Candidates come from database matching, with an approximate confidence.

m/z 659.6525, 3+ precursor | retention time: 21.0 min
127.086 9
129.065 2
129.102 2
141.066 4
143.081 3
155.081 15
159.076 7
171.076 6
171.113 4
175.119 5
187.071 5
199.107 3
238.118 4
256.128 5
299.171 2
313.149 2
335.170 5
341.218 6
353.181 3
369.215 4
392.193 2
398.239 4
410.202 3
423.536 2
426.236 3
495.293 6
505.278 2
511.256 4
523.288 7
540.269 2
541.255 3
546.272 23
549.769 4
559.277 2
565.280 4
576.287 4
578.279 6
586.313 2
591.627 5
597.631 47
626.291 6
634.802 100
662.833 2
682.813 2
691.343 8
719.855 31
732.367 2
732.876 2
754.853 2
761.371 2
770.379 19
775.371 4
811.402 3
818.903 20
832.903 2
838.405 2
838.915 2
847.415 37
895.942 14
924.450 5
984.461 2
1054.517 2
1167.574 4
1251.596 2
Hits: {"GEPGPTGLP[Oxidation]GPP[Oxidation]GERGGP[Oxidation]GSR": 0.70}
Precursor neutral mass: 1975.936 Da
Peak labels:
  175.119 y1
  549.769 y11(2+)
  578.279 y12(2+)
  634.802 y13(2+)
  691.343 y14(2+)
  719.855 y15(2+)
  770.379 y16(2+)
  818.903 y17(2+)
  847.415 y18(2+)
  565.280 y18(3+)
  895.942 y19(2+)
  597.631 y19(3+)
  187.071 b2
  541.255 y11-NH3(2+)
  626.291 y13-NH3(2+)
  761.371 y16-H2O(2+)
  838.405 y18-H2O(2+)
  159.076 a2
  256.128 a3
  127.086 PG-CO internal
  143.081 P[Oxidation]G-CO internal
  155.081 PG internal
  171.076 P[Oxidation]G internal
  171.113 GL internal
  199.107 PT internal
  313.149 GPTG internal
  353.181 PGPT internal
  369.215 PTGL internal
  410.202 PGPTG internal
  523.288 PGPTGL internal
  838.915 y18-H2O(2+) M+1

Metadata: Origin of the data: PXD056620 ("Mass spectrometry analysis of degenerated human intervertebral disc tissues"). The analysed material came from Homo sapiens. The sample: material: intervertebral disc; clinical group: degenerative disc disease. The peptides come from proteins digested with trypsin. Precursors were fragmented using HCD; instrument: Q Exactive HF.